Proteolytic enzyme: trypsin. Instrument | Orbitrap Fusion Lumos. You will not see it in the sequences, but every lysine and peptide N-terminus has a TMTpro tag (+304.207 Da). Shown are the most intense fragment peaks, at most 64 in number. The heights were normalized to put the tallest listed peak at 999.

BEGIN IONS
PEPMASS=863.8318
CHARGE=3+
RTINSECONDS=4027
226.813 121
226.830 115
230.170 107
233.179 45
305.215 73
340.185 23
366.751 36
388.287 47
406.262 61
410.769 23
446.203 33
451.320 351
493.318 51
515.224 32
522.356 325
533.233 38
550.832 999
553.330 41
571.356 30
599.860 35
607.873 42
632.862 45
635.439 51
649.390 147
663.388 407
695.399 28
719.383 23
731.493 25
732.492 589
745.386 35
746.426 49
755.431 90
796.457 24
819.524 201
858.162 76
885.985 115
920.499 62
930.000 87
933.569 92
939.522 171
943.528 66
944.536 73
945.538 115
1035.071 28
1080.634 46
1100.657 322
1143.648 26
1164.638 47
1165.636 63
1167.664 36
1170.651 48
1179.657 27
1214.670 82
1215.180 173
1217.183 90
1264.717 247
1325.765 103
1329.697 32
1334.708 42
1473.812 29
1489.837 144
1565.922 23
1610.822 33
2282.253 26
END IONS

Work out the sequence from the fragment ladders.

The neutral mass calculated from the precursor m/z 863.8318 and charge 3+ is 2588.474 Da.

y series from the C-terminal end, starting value H2O + H+ (19.018):
y1 451.320: +432.302 = K(+304.21)
y2 522.356: +71.036 = A
y3 635.439: +113.083 = L/I
y4 732.492: +97.053 = P
y5 819.524: +87.032 = S
y6 933.569: +114.045 = N
y7 1080.634: +147.065 = F
y8 1167.664: +87.030 = S
y9 1264.717: +97.053 = P
y11 1489.837: +225.120 = possibly P + Q
Remaining mass between the last y ion and MH+: 1099.64 = an unread stretch

Start at 1.007 (a proton) and follow the b series from the N-terminus:
b1 406.262: +405.255 = T with the terminal +304.21
b2 553.330: +147.068 = F
b4 1100.657: +547.327 = possibly D + K(+304.21)
b6 1325.765: +225.108 = possibly P + Q

That gives TF(547.327 Da)(225.108 Da)PSFNSPLAK; these steps do not settle the rest. L = Leu or Ile.

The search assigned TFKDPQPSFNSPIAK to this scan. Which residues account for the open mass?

K[+304.2071]D accounts for the 547.327 gap (calc. 547.329).
PQ accounts for the 225.108 gap (calc. 225.111).
The peptide's calculated mass is 2588.478 Da.

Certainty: 0.99
Fragment annotation:
ion	m/z
y1	451.320
y2	522.356
y3	635.439
y4	732.492
y4++	366.751
y5	819.524
y6	933.569
y7	1080.634
y8	1167.664
y9	1264.717
y9++	632.862
y11	1489.837
b1	406.262
b2	553.330
b3++	493.318
b4	1100.657
b4++	550.832
b6	1325.765
b6++	663.388
b8++	755.431
b10++	885.985
b8-H2O++	746.426
b11-H2O++	920.499
parent-NH3+++	858.162
internal-PSFN	446.203
internal-PSFNS	533.233
internal-FKD	695.399
cleaved tag	305.215